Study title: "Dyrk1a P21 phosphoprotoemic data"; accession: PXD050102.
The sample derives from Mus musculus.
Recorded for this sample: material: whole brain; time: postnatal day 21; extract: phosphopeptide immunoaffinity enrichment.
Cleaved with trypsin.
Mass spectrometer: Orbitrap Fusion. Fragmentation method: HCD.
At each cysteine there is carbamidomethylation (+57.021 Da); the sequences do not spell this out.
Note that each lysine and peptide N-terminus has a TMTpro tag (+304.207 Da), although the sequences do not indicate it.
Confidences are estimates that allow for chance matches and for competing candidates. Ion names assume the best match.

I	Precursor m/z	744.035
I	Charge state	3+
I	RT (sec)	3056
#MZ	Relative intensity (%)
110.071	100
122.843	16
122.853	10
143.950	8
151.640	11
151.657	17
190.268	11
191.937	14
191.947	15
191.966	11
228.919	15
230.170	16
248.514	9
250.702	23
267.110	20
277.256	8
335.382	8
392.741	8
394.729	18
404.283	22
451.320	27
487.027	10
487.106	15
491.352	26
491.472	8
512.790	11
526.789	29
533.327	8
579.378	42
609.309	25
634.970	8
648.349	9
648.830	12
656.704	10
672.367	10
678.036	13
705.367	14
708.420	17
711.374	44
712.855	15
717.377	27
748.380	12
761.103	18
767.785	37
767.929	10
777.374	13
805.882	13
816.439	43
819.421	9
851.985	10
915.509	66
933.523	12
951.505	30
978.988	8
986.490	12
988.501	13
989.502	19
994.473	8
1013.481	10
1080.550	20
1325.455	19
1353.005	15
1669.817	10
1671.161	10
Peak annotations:
451.32 → y1
579.38 → y3
708.42 → y4
951.51 → y6
1080.55 → y7
609.31 → y8^2+
404.28 → b1
533.33 → b2
648.35 → b3
1013.48 → b6
717.38 → b4-H3PO4
816.44 → b5-H3PO4
915.51 → b6-H3PO4
526.79 → b7-H3PO4^2+
712.86 → b10-H3PO4^2+
777.37 → b11-H3PO4^2+
805.88 → b12-H3PO4^2+
711.37 → prec-H3PO4^3+
267.11 → internal-HE
110.07 → Imm-H
Proposed peptide: VEDS(+79.97)VVHENEEGAK
Certainty: confident, 99%
Could also be: none
PTMs: phosphorylation on S4 | Chemical formula: C79[13C]14H151N20[15N]4O36P | Calculated monoisotopic mass: 2229.0812 Da | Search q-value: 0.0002 | Protein match: Probable G-protein coupled receptor 101 (Gpr101, Q80T62) | Species: Mus musculus | Observed mass: 2229.083 Da